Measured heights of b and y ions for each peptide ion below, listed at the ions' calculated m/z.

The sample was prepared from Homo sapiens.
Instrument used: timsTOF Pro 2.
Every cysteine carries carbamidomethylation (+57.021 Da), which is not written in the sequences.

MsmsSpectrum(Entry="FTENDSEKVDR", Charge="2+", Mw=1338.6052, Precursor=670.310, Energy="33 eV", data={389.214: (100, "y(3)"), 607.236: (87, "b(5)"), 733.384: (19, "y(6)"), 962.454: (21, "y(8)"), 1091.496: (31, "y(9)")})

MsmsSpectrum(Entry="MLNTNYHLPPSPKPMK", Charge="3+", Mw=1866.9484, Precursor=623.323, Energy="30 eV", data={375.206: (100, "y(3)"), 437.697: (89, "b(7) 2+"), 494.239: (70, "b(8) 2+"), 600.354: (57, "y(5)"), 755.398: (86, "y(13) 2+"), 784.439: (59, "y(7)"), 812.419: (85, "y(14) 2+"), 861.429: (63, "b(15) 2+"), 868.961: (66, "y(15) 2+"), 874.388: (51, "b(7)"), 881.491: (48, "y(8)"), 987.472: (55, "b(8)"), 1623.831: (5, "y(14)")})

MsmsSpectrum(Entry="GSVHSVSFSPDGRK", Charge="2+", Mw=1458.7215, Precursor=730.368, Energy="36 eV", data={659.347: (100, "y(6)"), 888.421: (67, "b(9)"), 893.448: (38, "y(8)"), 992.516: (53, "y(9)"), 1079.548: (31, "y(10)")})

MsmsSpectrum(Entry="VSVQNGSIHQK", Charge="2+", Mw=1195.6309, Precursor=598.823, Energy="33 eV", data={528.278: (100, "b(5)"), 669.368: (57, "y(6)"), 783.411: (38, "y(7)"), 911.469: (26, "y(8)"), 1050.533: (95, "b(10)"), 1097.570: (74, "y(10)")})

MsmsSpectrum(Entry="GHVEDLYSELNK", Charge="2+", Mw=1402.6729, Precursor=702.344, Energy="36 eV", data={261.156: (100, "y(2)"), 294.156: (46, "b(3)"), 423.199: (61, "b(4)"), 651.310: (79, "b(6)"), 753.378: (93, "y(6)"), 866.462: (64, "y(7)"), 1030.448: (72, "b(9)"), 1110.531: (33, "y(9)"), 1143.532: (43, "b(10)"), 1209.600: (40, "y(10)")})